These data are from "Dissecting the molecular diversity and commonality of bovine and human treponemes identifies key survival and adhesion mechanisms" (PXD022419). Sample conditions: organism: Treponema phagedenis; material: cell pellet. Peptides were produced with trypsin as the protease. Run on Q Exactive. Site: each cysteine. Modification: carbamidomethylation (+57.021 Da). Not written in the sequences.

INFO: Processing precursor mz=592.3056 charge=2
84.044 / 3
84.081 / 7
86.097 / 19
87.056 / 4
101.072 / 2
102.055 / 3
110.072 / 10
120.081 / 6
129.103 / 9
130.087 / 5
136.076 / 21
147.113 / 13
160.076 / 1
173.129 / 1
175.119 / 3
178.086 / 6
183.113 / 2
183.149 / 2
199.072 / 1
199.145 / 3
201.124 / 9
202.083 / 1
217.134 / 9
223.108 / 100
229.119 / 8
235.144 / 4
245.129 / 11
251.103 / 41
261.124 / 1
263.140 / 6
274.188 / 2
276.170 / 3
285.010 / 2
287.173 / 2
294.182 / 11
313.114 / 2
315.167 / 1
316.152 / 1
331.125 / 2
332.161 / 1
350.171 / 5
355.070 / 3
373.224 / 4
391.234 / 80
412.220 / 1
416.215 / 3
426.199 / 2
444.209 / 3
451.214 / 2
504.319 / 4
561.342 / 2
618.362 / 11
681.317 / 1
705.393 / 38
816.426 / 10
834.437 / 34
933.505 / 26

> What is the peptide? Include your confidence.
SYVESGGLPFK
Chance of being right: 99%

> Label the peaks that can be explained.
147.113: y1 | 294.182: y2 | 391.234: y3 | 504.319: y4 | 561.342: y5 | 618.362: y6 | 705.393: y7 | 834.437: y8 | 933.505: y9 | 251.103: b2 | 350.171: b3 | 129.103: y1-18 | 130.087: y1-17 | 276.170: y2-18 | 373.224: y3-18 | 816.426: y8-18 | 332.161: b3-18 | 223.108: a2 | 201.124: internal VE-28 | 202.083: internal SGG | 217.134: internal PF-28 | 229.119: internal VE | 235.144: internal YV-28 | 245.129: internal PF | 263.140: internal YV | 315.167: internal SGGL | 316.152: internal VES | 331.125: internal ESGG | 84.044: imm E-18 | 84.081: imm K-17 | 86.097: imm L/I | 102.055: imm E | 120.081: imm F | 136.076: imm Y